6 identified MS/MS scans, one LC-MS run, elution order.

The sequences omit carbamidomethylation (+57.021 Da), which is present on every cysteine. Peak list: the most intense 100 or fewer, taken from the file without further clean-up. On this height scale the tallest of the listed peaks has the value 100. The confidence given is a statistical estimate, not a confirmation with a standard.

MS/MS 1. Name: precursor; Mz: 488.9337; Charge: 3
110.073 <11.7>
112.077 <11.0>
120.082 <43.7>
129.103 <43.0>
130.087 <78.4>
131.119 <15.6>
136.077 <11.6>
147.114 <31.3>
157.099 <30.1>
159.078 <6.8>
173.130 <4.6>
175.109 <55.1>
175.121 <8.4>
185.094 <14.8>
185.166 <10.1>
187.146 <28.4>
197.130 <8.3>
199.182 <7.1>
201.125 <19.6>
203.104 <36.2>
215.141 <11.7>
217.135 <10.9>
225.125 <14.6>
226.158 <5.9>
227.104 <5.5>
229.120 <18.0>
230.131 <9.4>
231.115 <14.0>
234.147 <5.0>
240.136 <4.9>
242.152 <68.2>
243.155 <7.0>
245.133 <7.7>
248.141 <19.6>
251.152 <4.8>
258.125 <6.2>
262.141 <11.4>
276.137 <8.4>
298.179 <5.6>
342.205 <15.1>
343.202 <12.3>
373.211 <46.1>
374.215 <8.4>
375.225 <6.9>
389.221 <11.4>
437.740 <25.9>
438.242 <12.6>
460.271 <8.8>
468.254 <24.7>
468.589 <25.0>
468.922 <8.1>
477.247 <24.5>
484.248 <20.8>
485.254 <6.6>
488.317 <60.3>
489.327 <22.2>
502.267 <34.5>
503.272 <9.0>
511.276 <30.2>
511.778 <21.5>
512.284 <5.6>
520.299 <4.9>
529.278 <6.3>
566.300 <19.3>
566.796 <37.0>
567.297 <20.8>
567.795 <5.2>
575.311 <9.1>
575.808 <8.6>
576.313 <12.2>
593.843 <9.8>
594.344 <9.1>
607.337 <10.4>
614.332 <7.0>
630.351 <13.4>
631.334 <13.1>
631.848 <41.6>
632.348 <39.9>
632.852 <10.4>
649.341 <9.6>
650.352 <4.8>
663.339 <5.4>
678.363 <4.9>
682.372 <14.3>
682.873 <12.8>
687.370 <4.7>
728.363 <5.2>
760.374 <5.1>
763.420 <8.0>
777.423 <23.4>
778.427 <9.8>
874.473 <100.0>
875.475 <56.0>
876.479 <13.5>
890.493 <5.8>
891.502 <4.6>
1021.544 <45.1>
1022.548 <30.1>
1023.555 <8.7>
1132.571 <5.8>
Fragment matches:
| m/z | ion |
|---|---|
| 147.114 | y1 +K |
| 373.211 | y3 +PE |
| 630.351 | y5 +KE |
| 777.423 | y6 +F |
| 874.473 | y7 +P |
| 437.740 | y7++ |
| 1021.544 | y8 +F |
| 511.276 | y8++ |
| 575.311 | y9++ +Q |
| 631.848 | y10++ +L |
| 682.372 | y11++ +T |
| 203.104 | b2 +TT |
| 129.103 | y1-H2O |
| 130.087 | y1-NH3 |
| 484.248 | y4-H2O |
| 502.267 | y8-H2O++ |
| 1132.571 | y9-NH3 |
| 566.300 | y9-H2O++ |
| 566.796 | y9-NH3++ |
| 185.094 | b2-H2O |
| 298.179 | b3-H2O |
| 175.109 | a2 |
| 187.146 | int. TL-CO |
| 197.130 | int. TL-H2O |
| 215.141 | int. TL |
| 217.135 | int. FP-CO |
| 227.104 | int. EP |
| 242.152 | int. LQ |
| 245.133 | int. FP |
| 248.141 | int. QF-CO |
| 276.137 | int. QF |
| 343.202 | int. TLQ |
| 389.221 | int. LQF |
| 520.299 | int. FPFK |
| 728.363 | int. PFKEPE |
| 120.082 | imm. F |
| 243.155 | int. LQ isotope |
| 374.215 | y3 isotope |
| 438.242 | y7++ isotope |
| 485.254 | y4-H2O isotope |
| 511.778 | y8++ isotope |
| 512.284 | y8++ 2nd isotope |
| 567.297 | y9-NH3++ isotope |
| 567.795 | y9-NH3++ 2nd isotope |
| 575.808 | y9++ isotope |
| 576.313 | y9++ 2nd isotope |
| 632.348 | y10++ isotope |
| 632.852 | y10++ 2nd isotope |
| 682.873 | y11++ isotope |
| 778.427 | y6 isotope |
| 875.475 | y7 isotope |
| 876.479 | y7 2nd isotope |
| 1022.548 | y8 isotope |
| 1023.555 | y8 2nd isotope |
Top hit: TTLQFPFKEPEK 99%
Chemical formula: C69H105N15O20; Calculated mass: 1463.7660 Da; Intensity explained: 70%; Protein match: Proto-oncogene vav (VAV1, P15498); Protein positions: 759-770; Taxon: Homo sapiens

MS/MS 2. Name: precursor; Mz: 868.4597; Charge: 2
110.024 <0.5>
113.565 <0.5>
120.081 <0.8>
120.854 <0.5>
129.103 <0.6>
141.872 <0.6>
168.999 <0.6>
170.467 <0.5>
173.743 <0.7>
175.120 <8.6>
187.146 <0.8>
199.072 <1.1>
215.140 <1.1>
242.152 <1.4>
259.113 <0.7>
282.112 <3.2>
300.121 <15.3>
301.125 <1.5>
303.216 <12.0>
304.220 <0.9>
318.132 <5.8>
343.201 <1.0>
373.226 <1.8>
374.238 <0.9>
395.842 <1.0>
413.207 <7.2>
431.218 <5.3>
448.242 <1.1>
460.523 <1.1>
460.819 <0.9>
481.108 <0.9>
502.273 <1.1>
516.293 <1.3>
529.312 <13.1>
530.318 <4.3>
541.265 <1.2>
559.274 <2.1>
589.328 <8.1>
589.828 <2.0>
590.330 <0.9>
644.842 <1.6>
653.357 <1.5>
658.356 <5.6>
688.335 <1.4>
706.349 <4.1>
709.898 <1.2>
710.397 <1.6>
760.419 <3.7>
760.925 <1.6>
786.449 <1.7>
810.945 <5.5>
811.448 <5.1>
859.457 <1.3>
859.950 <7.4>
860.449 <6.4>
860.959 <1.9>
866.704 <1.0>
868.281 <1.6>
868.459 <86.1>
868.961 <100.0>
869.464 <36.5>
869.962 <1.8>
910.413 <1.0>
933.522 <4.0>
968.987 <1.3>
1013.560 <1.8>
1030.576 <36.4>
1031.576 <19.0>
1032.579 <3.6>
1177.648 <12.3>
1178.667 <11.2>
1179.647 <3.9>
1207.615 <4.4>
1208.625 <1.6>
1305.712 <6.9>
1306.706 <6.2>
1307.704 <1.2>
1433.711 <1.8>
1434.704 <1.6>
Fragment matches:
| m/z | ion |
|---|---|
| 175.120 | y1 +R |
| 303.216 | y2 +K |
| 529.312 | y4 +PE |
| 658.356 | y5 +E |
| 786.449 | y6 +K |
| 933.522 | y7 +F |
| 1030.576 | y8 +P |
| 1177.648 | y9 +F |
| 589.328 | y9++ |
| 1305.712 | y10 +Q |
| 653.357 | y10++ |
| 709.898 | y11++ +L |
| 760.419 | y12++ +T |
| 810.945 | y13++ +T |
| 318.132 | b3 +DTT |
| 431.218 | b4 +L |
| 559.274 | b5 +Q |
| 706.349 | b6 +F |
| 1207.615 | b10 |
| 1433.711 | b12 +PE |
| 1013.560 | y8-NH3 |
| 644.842 | y10-NH3++ |
| 199.072 | b2-H2O |
| 300.121 | b3-H2O |
| 413.207 | b4-H2O |
| 541.265 | b5-H2O |
| 688.335 | b6-H2O |
| 859.457 | parent-H2O++ |
| 859.950 | parent-NH3++ |
| 868.459 | parent++ |
| 187.146 | int. TL-CO |
| 215.140 | int. TL |
| 242.152 | int. LQ |
| 343.201 | int. TLQ |
| 373.226 | int. PFK |
| 502.273 | int. PFKE |
| 120.081 | imm. F |
| 301.125 | b3-H2O isotope |
| 304.220 | y2 isotope |
| 530.318 | y4 isotope |
| 589.828 | y9++ isotope |
| 590.330 | y9++ 2nd isotope |
| 710.397 | y11++ isotope |
| 760.925 | y12++ isotope |
| 811.448 | y13++ isotope |
| 860.449 | parent-NH3++ isotope |
| 868.961 | parent++ isotope |
| 869.464 | parent++ 2nd isotope |
| 869.962 | parent++ 3rd isotope |
| 1031.576 | y8 isotope |
| 1032.579 | y8 2nd isotope |
| 1208.625 | b10 isotope |
| 1306.706 | y10 isotope |
| 1307.704 | y10 2nd isotope |
| 1434.704 | b12 isotope |
Top hit: DTTLQFPFKEPEKR 99%
Chemical formula: C79H122N20O24; Calculated mass: 1734.8941 Da; Intensity explained: 93%; Protein match: Proto-oncogene vav (VAV1, P15498); Protein positions: 758-771; Taxon: Homo sapiens

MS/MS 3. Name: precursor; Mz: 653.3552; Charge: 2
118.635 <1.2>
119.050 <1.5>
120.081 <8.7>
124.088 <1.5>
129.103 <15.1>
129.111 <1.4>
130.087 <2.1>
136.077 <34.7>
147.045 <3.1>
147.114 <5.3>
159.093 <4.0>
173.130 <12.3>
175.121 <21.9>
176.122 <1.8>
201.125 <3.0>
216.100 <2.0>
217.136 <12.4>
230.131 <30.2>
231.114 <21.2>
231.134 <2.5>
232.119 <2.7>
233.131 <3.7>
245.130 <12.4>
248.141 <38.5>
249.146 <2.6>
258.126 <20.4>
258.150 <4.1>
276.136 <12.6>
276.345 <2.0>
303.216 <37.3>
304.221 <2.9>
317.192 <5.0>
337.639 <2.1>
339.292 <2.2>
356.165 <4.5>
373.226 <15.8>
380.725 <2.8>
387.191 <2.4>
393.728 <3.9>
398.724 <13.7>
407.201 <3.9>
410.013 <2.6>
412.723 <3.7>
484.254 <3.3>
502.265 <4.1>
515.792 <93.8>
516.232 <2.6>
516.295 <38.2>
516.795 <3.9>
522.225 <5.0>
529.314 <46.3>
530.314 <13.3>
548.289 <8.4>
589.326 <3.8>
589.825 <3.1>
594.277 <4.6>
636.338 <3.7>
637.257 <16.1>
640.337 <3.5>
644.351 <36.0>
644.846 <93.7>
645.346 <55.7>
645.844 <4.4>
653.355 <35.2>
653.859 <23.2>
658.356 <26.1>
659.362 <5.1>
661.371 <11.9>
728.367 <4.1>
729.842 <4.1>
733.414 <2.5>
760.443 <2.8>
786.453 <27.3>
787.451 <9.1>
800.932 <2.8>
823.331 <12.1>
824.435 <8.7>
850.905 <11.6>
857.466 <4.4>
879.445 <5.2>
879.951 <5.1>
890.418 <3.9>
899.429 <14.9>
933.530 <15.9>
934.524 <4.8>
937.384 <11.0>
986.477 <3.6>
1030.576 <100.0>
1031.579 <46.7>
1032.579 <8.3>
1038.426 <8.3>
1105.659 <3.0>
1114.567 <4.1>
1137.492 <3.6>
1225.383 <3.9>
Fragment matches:
| m/z | ion |
|---|---|
| 175.121 | y1 +R |
| 303.216 | y2 +K |
| 529.314 | y4 +PE |
| 658.356 | y5 +E |
| 786.453 | y6 +K |
| 393.728 | y6++ |
| 933.530 | y7 +F |
| 1030.576 | y8 +P |
| 515.792 | y8++ |
| 589.326 | y9++ +F |
| 276.136 | b2 +QF |
| 258.126 | b2-H2O |
| 356.165 | b3-NH3 |
| 986.477 | b8-NH3 |
| 1114.567 | b9-NH3 |
| 248.141 | a2 |
| 644.351 | parent-H2O++ |
| 644.846 | parent-NH3++ |
| 653.355 | parent++ |
| 217.136 | int. FP-CO |
| 245.130 | int. FP |
| 373.226 | int. PFK |
| 728.367 | int. PFKEPE |
| 120.081 | imm. F |
| 176.122 | y1 isotope |
| 249.146 | a2 isotope |
| 304.221 | y2 isotope |
| 516.295 | y8++ isotope |
| 516.795 | y8++ 2nd isotope |
| 530.314 | y4 isotope |
| 589.825 | y9++ isotope |
| 645.346 | parent-NH3++ isotope |
| 645.844 | parent-NH3++ 2nd isotope |
| 653.859 | parent++ isotope |
| 659.362 | y5 isotope |
| 787.451 | y6 isotope |
| 1031.579 | y8 isotope |
| 1032.579 | y8 2nd isotope |
Top hit: QFPFKEPEKR 99%
Chemical formula: C61H92N16O16; Calculated mass: 1304.6877 Da; Intensity explained: 71%; Protein match: Proto-oncogene vav (VAV1, P15498); Protein positions: 762-771; Taxon: Homo sapiens

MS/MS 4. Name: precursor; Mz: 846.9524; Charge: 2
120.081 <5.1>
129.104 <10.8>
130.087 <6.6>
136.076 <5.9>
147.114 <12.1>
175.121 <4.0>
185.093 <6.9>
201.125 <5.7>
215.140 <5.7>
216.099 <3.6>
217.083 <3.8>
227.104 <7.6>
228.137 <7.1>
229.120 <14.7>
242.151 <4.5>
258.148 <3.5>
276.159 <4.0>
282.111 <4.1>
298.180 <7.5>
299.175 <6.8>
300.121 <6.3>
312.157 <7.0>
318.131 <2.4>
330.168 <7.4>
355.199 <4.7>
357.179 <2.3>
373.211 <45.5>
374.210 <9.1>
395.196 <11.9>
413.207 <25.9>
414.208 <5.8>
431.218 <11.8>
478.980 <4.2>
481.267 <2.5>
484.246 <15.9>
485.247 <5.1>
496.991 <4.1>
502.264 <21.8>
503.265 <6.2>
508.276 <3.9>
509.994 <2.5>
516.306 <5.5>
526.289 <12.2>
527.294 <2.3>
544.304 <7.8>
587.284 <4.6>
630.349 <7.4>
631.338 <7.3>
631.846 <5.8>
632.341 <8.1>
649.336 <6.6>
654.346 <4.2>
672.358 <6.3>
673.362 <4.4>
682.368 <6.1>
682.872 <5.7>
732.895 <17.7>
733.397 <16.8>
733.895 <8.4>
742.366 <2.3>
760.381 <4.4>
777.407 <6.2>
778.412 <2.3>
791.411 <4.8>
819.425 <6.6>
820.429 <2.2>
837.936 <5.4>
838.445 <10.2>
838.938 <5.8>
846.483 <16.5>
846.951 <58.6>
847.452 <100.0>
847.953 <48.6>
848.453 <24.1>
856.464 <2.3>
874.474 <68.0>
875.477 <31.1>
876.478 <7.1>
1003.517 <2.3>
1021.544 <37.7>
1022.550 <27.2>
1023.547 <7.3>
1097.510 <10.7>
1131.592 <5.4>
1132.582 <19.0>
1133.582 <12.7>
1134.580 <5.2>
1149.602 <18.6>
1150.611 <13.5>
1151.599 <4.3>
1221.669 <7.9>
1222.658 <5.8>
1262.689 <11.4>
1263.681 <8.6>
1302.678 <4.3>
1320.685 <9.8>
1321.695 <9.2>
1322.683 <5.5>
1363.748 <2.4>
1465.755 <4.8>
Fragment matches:
| m/z | ion |
|---|---|
| 147.114 | y1 +K |
| 276.159 | y2 +E |
| 373.211 | y3 +P |
| 630.349 | y5 +KE |
| 777.407 | y6 +F |
| 874.474 | y7 +P |
| 1021.544 | y8 +F |
| 1149.602 | y9 +Q |
| 1262.689 | y10 +L |
| 1363.748 | y11 +T |
| 682.368 | y11++ |
| 732.895 | y12++ +T |
| 229.120 | b2 +LD |
| 330.168 | b3 +T |
| 431.218 | b4 +T |
| 544.304 | b5 +L |
| 672.358 | b6 +Q |
| 819.425 | b7 +F |
| 1320.685 | b11 |
| 129.104 | y1-H2O |
| 130.087 | y1-NH3 |
| 258.148 | y2-H2O |
| 355.199 | y3-H2O |
| 484.246 | y4-H2O |
| 760.381 | y6-NH3 |
| 856.464 | y7-H2O |
| 1003.517 | y8-H2O |
| 502.264 | y8-H2O++ |
| 1131.592 | y9-H2O |
| 1132.582 | y9-NH3 |
| 312.157 | b3-H2O |
| 413.207 | b4-H2O |
| 526.289 | b5-H2O |
| 654.346 | b6-H2O |
| 1302.678 | b11-H2O |
| 201.125 | a2 |
| 516.306 | a5 |
| 837.936 | parent-H2O++ |
| 838.445 | parent-NH3++ |
| 846.951 | parent++ |
| 215.140 | int. TL |
| 217.083 | int. DT |
| 227.104 | int. EP |
| 242.151 | int. LQ |
| 300.121 | int. DTT-H2O |
| 318.131 | int. DTT |
| 120.081 | imm. F |
| 414.208 | b4-H2O isotope |
| 485.247 | y4-H2O isotope |
| 527.294 | b5-H2O isotope |
| 673.362 | b6 isotope |
| 682.872 | y11++ isotope |
| 733.397 | y12++ isotope |
| 733.895 | y12++ 2nd isotope |
| 778.412 | y6 isotope |
| 820.429 | b7 isotope |
| 847.452 | parent++ isotope |
| 847.953 | parent++ 2nd isotope |
| 848.453 | parent++ 3rd isotope |
| 875.477 | y7 isotope |
| 876.478 | y7 2nd isotope |
| 1022.550 | y8 isotope |
| 1023.547 | y8 2nd isotope |
| 1133.582 | y9-NH3 isotope |
| 1134.580 | y9-NH3 2nd isotope |
| 1150.611 | y9 isotope |
| 1321.695 | b11 isotope |
Top hit: LDTTLQFPFKEPEK 99%
Chemical formula: C79H121N17O24; Calculated mass: 1691.8770 Da; Intensity explained: 82%; Protein match: Proto-oncogene vav (VAV1, P15498); Protein positions: 757-770; Taxon: Homo sapiens

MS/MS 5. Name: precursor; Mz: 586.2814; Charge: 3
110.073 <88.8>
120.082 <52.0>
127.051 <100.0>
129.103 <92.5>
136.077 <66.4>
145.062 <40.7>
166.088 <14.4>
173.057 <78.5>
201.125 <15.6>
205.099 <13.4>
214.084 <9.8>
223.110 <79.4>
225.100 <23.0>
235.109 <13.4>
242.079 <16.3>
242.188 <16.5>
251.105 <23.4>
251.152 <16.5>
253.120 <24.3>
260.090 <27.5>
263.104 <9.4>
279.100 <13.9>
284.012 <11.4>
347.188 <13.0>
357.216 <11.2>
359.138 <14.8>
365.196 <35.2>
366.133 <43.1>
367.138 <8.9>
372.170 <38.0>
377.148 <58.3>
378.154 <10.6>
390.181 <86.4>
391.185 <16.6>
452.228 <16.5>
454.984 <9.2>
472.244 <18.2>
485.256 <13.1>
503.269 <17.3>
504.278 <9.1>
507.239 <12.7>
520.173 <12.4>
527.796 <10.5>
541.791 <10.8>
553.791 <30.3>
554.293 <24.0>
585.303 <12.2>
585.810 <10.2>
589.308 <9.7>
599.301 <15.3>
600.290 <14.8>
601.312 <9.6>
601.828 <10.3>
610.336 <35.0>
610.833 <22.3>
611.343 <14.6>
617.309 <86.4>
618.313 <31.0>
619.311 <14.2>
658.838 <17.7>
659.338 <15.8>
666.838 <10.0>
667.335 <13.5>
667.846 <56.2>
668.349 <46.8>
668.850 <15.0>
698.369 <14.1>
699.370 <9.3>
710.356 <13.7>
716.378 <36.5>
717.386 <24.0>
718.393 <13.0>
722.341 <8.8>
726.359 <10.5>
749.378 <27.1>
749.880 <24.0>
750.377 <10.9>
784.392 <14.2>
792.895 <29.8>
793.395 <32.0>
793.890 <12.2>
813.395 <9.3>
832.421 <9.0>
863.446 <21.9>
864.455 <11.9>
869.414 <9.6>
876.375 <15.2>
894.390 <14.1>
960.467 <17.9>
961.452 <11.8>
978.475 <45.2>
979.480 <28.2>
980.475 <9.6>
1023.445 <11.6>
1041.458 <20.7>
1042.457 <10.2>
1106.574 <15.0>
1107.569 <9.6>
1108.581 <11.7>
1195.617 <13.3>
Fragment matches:
| m/z | ion |
|---|---|
| 166.088 | y1 +F |
| 253.120 | y2 +S |
| 390.181 | y3 +H |
| 503.269 | y4 +L |
| 617.309 | y5 +N |
| 716.378 | y6 +V |
| 863.446 | y7 +F |
| 978.475 | y8 +D |
| 1106.574 | y9 +K |
| 553.791 | y9++ |
| 610.336 | y10++ +L |
| 667.846 | y11++ +D |
| 749.378 | y12++ +Y |
| 792.895 | y13++ +S |
| 173.057 | b2 +GD |
| 260.090 | b3 +S |
| 894.390 | b8 |
| 1041.458 | b9 +F |
| 235.109 | y2-H2O |
| 372.170 | y3-H2O |
| 485.256 | y4-H2O |
| 599.301 | y5-H2O |
| 698.369 | y6-H2O |
| 960.467 | y8-H2O |
| 961.452 | y8-NH3 |
| 658.838 | y11-H2O++ |
| 242.079 | b3-H2O |
| 520.173 | b5-H2O |
| 876.375 | b8-H2O |
| 1023.445 | b9-H2O |
| 145.062 | a2 |
| 223.110 | int. SY-CO |
| 225.100 | int. HS |
| 242.188 | int. LK |
| 251.105 | int. SY |
| 251.152 | int. LH |
| 263.104 | int. DF |
| 279.100 | int. YD |
| 357.216 | int. DLK |
| 365.196 | int. NLH |
| 366.133 | int. DSY |
| 452.228 | int. NLHS |
| 472.244 | int. DLKD |
| 110.073 | imm. H |
| 120.082 | imm. F |
| 136.077 | imm. Y |
| 367.138 | int. DSY isotope |
| 391.185 | y3 isotope |
| 554.293 | y9++ isotope |
| 610.833 | y10++ isotope |
| 618.313 | y5 isotope |
| 619.311 | y5 2nd isotope |
| 659.338 | y11-H2O++ isotope |
| 668.349 | y11++ isotope |
| 668.850 | y11++ 2nd isotope |
| 699.370 | y6-H2O isotope |
| 717.386 | y6 isotope |
| 718.393 | y6 2nd isotope |
| 749.880 | y12++ isotope |
| 750.377 | y12++ 2nd isotope |
| 793.395 | y13++ isotope |
| 793.890 | y13++ 2nd isotope |
| 864.455 | y7 isotope |
| 979.480 | y8 isotope |
| 980.475 | y8 2nd isotope |
| 1042.457 | b9 isotope |
| 1107.569 | y9 isotope |
| 1108.581 | y9 2nd isotope |
Top hit: GDSYDLKDFVNLHSF 99%
Chemical formula: C80H113N19O26; Calculated mass: 1755.8104 Da; Intensity explained: 76%; Protein match: Proto-oncogene vav (VAV1, P15498); Protein positions: 438-452; Taxon: Homo sapiens

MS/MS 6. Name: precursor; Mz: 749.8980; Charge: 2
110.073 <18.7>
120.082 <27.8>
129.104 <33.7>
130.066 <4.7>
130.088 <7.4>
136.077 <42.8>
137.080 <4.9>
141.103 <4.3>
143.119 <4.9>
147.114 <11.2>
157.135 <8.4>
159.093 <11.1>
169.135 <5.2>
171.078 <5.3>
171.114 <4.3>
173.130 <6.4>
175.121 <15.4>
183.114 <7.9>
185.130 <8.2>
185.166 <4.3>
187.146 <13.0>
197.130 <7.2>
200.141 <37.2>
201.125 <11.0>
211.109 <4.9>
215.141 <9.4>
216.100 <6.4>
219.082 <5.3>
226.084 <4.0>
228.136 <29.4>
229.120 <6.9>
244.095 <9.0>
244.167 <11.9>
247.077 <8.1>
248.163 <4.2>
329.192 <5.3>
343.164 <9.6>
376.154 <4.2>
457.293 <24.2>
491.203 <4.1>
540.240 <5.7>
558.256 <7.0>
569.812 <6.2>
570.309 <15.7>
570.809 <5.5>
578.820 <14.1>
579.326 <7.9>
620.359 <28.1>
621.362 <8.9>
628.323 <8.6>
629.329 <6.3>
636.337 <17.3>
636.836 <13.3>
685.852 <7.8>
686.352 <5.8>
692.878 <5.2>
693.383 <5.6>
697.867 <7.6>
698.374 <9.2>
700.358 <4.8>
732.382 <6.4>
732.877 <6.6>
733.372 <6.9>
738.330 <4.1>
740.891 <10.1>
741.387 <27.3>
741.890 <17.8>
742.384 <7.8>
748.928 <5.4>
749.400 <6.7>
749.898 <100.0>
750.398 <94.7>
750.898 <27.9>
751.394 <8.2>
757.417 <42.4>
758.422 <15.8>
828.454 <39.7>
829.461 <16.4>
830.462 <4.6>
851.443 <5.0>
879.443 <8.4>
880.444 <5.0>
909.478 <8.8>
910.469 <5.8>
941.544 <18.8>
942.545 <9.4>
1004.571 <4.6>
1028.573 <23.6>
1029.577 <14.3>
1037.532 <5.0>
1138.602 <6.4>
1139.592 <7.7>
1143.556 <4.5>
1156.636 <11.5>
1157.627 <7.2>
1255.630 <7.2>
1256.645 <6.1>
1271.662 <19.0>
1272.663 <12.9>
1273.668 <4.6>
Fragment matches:
| m/z | ion |
|---|---|
| 147.114 | y1 +K |
| 244.167 | y2 +P |
| 457.293 | y4 +GR |
| 620.359 | y5 +Y |
| 757.417 | y6 +H |
| 828.454 | y7 +A |
| 941.544 | y8 +L |
| 1028.573 | y9 +S |
| 1156.636 | y10 +Q |
| 578.820 | y10++ |
| 1271.662 | y11 +D |
| 636.337 | y11++ |
| 692.878 | y12++ +L |
| 228.136 | b2 +NL |
| 343.164 | b3 +D |
| 558.256 | b5 +QS |
| 879.443 | b8 +LAH |
| 1255.630 | b11 +YGR |
| 628.323 | b11++ |
| 129.104 | y1-H2O |
| 130.088 | y1-NH3 |
| 1139.592 | y10-NH3 |
| 569.812 | y10-H2O++ |
| 570.309 | y10-NH3++ |
| 211.109 | b2-NH3 |
| 540.240 | b5-H2O |
| 200.141 | a2 |
| 851.443 | a8 |
| 740.891 | parent-H2O++ |
| 741.387 | parent-NH3++ |
| 749.898 | parent++ |
| 157.135 | int. LA-CO |
| 173.130 | int. SL-CO |
| 183.114 | int. SL-H2O |
| 185.130 | int. LA |
| 201.125 | int. SL |
| 216.100 | int. QS |
| 229.120 | int. LD |
| 244.095 | int. DQ |
| 110.073 | imm. H |
| 136.077 | imm. Y |
| 137.080 | imm. Y isotope |
| 570.809 | y10-NH3++ isotope |
| 579.326 | y10++ isotope |
| 621.362 | y5 isotope |
| 636.836 | y11++ isotope |
| 693.383 | y12++ isotope |
| 741.890 | parent-NH3++ isotope |
| 750.398 | parent++ isotope |
| 750.898 | parent++ 2nd isotope |
| 751.394 | parent++ 3rd isotope |
| 758.422 | y6 isotope |
| 829.461 | y7 isotope |
| 830.462 | y7 2nd isotope |
| 880.444 | b8 isotope |
| 942.545 | y8 isotope |
| 1029.577 | y9 isotope |
| 1256.645 | b11 isotope |
| 1272.663 | y11 isotope |
| 1273.668 | y11 2nd isotope |
Top hit: NLDQSLAHYGRPK 99%
Chemical formula: C65H103N21O20; Calculated mass: 1497.7688 Da; Intensity explained: 78%; Protein match: Proto-oncogene vav (VAV1, P15498); Protein positions: 392-404; Taxon: Homo sapiens

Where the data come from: Source species: Homo sapiens. Fragmentation mode: HCD.